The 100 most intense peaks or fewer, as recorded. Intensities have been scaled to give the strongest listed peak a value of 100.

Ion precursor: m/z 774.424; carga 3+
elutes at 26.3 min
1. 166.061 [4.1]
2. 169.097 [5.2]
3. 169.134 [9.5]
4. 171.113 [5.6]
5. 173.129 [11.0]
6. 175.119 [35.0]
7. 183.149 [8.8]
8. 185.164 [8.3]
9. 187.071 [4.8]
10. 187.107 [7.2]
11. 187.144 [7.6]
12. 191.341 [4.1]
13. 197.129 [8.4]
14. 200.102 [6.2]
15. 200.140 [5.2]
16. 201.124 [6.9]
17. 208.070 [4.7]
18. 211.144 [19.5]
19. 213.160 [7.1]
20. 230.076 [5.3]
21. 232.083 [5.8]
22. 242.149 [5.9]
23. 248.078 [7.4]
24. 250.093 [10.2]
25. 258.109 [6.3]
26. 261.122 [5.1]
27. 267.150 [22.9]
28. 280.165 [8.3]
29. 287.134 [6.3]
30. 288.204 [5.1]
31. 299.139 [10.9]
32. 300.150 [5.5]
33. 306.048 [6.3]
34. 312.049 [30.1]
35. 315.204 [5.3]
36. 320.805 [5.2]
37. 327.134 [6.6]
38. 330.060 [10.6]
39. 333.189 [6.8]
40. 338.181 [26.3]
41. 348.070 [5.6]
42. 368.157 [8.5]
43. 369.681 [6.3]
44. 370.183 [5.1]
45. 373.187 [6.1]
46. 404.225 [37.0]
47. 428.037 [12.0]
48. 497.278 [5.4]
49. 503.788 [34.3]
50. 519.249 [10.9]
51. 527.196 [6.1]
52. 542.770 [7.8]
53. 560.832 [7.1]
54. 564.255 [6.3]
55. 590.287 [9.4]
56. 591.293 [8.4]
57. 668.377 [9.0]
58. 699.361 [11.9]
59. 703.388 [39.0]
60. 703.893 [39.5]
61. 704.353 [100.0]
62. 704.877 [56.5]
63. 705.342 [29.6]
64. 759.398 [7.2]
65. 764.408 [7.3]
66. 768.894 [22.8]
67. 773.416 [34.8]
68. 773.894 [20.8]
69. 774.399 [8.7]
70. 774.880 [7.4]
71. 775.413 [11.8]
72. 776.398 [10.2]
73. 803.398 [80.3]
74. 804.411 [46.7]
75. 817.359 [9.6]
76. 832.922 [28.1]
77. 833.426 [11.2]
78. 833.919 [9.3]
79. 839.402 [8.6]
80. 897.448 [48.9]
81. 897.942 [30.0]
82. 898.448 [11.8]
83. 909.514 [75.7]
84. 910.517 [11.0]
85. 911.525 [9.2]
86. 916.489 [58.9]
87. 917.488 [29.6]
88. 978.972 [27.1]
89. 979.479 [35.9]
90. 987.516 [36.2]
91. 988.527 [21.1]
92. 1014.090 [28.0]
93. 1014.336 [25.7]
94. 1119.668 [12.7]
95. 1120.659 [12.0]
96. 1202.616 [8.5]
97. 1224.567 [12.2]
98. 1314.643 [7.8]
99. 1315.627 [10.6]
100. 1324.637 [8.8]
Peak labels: 175.119 y(1) +R, 404.225 y(4) +GTA, 519.249 y(5) +D, 590.287 y(6) +A, 803.398 y(8) +VN, 916.489 y(9) +I, 987.516 y(10) +A, 1202.616 y(12) +SQ, 230.076 b(3) +GGD, 909.514 b(9), 503.788 b(10)^2 +P, 1119.668 b(11) +L, 703.388 b(14)^2 +SQA, 287.134 y(6)-NH3^2, 703.893 b(14)^2 isotope, 910.517 b(9) isotope, 911.525 b(9) 2nd isotope, 917.488 y(9) isotope, 988.527 y(10) isotope
Peptide call: GGDVIRTPLPLSQAIVNADGTAR
P(correct): 99%
Monoisotopic mass: 2320.2499 Da | Intensity explained: 33% | Protein match: Xaa-pro aminopeptidase (CCNA_01593, A0A0H3C8H0) | Position in protein: 214-236 | Neutral mass: 2320.250 Da

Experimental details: The biological material was derived from Caulobacter vibrioides NA1000. Recorded for this sample: strain: NA1000; material: cells; genotype: wild type; time: exponential phase; medium: PYE; extract: SCX fraction, IMAC phosphopeptide enrichment. The digest was prepared with trypsin. The fragmentation method was HCD, and the measurements were made on Q Exactive.